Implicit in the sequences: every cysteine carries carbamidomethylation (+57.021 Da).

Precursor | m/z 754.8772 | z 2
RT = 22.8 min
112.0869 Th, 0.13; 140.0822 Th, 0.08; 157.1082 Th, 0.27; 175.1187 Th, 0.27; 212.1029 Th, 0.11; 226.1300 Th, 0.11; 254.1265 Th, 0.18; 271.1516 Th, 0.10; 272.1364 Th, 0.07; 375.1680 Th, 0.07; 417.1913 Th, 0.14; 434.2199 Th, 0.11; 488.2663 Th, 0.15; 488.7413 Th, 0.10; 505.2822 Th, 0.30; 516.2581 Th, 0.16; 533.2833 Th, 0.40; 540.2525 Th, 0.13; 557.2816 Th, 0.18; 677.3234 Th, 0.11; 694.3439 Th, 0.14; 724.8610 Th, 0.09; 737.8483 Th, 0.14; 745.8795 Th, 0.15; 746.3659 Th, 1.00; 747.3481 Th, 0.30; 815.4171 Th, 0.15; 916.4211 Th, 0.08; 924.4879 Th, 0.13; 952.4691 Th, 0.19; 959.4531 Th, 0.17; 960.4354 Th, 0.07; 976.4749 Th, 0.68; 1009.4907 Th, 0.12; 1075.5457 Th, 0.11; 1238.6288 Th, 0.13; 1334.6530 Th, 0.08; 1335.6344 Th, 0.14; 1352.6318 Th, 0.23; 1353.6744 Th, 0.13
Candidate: RNYVPGQHGPNNR (confidence 0.99)
Modifications: none
Molecular formula: C63H97N25O19
Calculated monoisotopic mass: 1507.7393 Da
Explained intensity: 78%
Organism: Streptococcus pneumoniae
Neutral mass: 1507.740 Da
Marked peaks: immonium R-NH3 (112.0869) | y1-H2O (157.1082) | y1 (175.1187) | int(PN) (212.1029) | b2-NH3 (254.1265) | b2 (271.1516) | y2-NH3 (272.1364) | b3-NH3 (417.1913) | b3 (434.2199) | y9²⁺ (488.7413) | b4-NH3 (516.2581) | b4 (533.2833) | y5-NH3 (540.2525) | y5 (557.2816) | y6-NH3 (677.3234) | y6 (694.3439) | precursor-H2O²⁺ (745.8795) | precursor-NH3²⁺ (746.3659) | b7 (815.4171) | a8 (924.4879) | b8 (952.4691) | y9-NH3 (959.4531) | y9 (976.4749) | b9 (1009.4907) | y10 (1075.5457) | b12 (1334.6530) | y12-NH3 (1335.6344) | y12 (1352.6318)

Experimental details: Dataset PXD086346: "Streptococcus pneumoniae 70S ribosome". The analysed material came from Streptococcus pneumoniae TIGR4. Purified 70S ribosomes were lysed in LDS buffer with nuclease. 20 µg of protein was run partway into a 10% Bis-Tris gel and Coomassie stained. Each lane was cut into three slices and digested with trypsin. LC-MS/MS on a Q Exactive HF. Recorded for this sample: strain: TIGR4; material: purified 70S ribosome; extract: in-gel trypsin digest, three gel slices. The proteins underwent trypsin digestion. What were the spectra measured on? Q Exactive HF.